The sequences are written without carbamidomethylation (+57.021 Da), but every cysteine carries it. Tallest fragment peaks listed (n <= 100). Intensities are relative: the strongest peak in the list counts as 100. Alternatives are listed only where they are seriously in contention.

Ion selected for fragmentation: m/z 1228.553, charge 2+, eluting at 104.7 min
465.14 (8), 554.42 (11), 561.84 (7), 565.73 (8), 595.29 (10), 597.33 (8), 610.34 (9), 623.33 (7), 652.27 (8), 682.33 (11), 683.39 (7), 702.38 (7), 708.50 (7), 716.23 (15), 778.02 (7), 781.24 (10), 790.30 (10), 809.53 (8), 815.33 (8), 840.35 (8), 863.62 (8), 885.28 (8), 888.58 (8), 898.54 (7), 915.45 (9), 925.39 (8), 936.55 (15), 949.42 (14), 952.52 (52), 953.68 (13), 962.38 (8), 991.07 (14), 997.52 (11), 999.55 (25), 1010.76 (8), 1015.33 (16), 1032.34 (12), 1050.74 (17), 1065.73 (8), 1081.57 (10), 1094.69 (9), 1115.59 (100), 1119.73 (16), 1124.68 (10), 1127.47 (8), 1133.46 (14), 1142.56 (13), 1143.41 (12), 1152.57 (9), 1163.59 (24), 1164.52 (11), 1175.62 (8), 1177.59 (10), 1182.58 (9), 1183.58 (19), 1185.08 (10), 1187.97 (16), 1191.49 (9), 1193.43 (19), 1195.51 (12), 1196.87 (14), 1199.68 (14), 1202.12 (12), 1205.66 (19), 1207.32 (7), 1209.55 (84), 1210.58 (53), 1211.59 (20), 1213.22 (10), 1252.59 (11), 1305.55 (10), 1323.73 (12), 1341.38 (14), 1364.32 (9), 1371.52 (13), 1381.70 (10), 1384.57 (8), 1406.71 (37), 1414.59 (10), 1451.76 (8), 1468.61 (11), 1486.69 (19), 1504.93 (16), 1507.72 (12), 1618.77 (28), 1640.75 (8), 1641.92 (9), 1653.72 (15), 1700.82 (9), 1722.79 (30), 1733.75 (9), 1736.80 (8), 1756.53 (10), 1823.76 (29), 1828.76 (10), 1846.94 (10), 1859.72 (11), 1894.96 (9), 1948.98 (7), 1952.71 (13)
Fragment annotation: 610.34 y5, 952.52 y9, 1115.59 y10 +Y, 1406.71 y12 +YQ, 1507.72 y13 +T, 1722.79 y15 +SQ, 1823.76 y16 +T, 1894.96 y17 +A, 949.42 b9, 1618.77 b15, 1733.75 b16 +D, 1846.94 b17 +L, 716.23 b7-H2O, 1032.34 b10-H2O, 1195.51 b11-H2O, 1323.73 b12-H2O, 1486.69 b13-H2O, 1828.76 b17-H2O, 953.68 y9 M+1
Candidate peptides:
  AEMTEATSQTYQYGGDLTNTFK - 99%
Modified residues: none
Elemental formula: C105H158N26O40S
Calculated mass: 2455.0849 Da
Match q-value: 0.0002
Measured neutral mass: 2455.091 Da
Order not fixed by the main ion series: A1-E5, S8-Q9, Y11-Q12, T18-K22

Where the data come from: Organism: Canis lupus familiaris. Sample details: strain: MDCK; material: extracellular vesicles from conditioned medium; medium: MEM with 5% exosome-depleted FBS; extract: ultracentrifugation pellet, tryptic digest. The protease here was trypsin. Spectra from LTQ Orbitrap Elite. The fragment scans are low resolution (about ±0.5 m/z).